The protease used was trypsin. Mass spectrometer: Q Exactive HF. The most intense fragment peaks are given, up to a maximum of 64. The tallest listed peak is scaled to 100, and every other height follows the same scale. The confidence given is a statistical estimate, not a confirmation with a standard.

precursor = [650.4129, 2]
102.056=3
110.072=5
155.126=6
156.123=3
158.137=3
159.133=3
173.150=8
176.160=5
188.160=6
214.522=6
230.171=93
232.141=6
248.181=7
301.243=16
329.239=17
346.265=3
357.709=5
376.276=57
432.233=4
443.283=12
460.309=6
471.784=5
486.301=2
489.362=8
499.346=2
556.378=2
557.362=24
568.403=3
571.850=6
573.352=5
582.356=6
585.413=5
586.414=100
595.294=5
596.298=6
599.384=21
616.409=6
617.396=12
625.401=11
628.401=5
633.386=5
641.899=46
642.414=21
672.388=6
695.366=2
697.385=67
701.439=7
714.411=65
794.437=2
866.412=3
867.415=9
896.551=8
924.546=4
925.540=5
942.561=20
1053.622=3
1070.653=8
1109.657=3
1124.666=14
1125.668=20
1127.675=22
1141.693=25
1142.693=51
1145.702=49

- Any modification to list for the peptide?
  Yes. Present: a TMT 6/10/11-plex tag on the N-terminus and a TMT 6/10/11-plex tag on K7.

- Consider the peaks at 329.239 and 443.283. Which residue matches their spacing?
  The peaks are 114.044 apart, matching asparagine (N) with residue mass 114.043.

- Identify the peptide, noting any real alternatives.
  (tmt)-VNRDPIK(tmt)
Est. probability: 0.99

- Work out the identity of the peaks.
  376.276 [y1], 489.362 [y2], 586.414 [y3], 701.439 [y4], 486.301 [y6^2], 329.239 [b1], 443.283 [b2], 599.384 [b3], 714.411 [b4], 357.709 [b4^2], 924.546 [b6], 568.403 [y3-H2O], 582.356 [b3-NH3], 697.385 [b4-NH3], 794.437 [b5-NH3], 301.243 [a1], 896.551 [a6], 641.899 [precursor-NH3^2], 230.171 [tag ion]

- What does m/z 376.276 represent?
  The ion observed at m/z 376.276 is y1. It represents the last residue (K), charge 1+.

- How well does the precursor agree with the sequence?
  Taking 650.4111 as the calculated m/z, the error equals +2.8 ppm.